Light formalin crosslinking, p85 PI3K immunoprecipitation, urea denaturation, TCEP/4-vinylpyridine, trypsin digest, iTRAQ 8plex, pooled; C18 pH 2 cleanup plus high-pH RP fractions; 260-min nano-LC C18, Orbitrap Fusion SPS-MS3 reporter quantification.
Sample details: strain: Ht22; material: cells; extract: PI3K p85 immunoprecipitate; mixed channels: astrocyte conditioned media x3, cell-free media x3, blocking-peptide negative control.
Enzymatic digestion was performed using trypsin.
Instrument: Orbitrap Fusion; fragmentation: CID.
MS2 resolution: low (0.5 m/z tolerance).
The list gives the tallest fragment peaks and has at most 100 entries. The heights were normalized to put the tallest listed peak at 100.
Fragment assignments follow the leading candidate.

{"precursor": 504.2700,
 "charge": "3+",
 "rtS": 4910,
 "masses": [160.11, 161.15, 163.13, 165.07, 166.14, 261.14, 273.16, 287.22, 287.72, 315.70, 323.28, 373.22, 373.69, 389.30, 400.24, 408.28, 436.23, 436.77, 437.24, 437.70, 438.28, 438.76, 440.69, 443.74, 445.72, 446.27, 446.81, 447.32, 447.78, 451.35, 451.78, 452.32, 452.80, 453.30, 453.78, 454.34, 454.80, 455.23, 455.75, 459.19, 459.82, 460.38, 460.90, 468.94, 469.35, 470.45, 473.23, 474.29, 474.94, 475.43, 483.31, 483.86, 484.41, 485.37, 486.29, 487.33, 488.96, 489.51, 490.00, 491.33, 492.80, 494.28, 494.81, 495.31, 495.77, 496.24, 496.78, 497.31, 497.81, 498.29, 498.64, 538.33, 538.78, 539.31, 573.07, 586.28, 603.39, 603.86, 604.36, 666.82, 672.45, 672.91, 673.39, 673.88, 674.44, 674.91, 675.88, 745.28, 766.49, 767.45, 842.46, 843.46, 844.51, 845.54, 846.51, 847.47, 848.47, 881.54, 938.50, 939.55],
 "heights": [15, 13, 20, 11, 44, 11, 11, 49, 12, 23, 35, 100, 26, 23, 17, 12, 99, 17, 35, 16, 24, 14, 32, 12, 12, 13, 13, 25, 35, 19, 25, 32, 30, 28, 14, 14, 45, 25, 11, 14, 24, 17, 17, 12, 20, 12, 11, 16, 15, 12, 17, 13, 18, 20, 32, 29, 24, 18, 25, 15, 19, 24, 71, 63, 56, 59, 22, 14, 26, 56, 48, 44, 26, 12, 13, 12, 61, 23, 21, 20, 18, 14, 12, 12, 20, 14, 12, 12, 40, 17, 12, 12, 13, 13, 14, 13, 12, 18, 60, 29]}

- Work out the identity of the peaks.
  287.22 = b2(2+), 373.22 = b4(2+), 389.30 = y3, 408.28 = a1, 436.23 = b1, 454.80 = b5(2+), 498.29 = parent-18(3+), 538.33 = y9(2+), 603.39 = y5, 745.28 = b4, 766.49 = y6, 767.45 = y6+i, 881.54 = y7, 938.50 = y8, 939.55 = y8+i

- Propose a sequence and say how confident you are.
    (+304.21)-MHGDYTLTLR - 0.99

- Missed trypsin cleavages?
  Count: 0.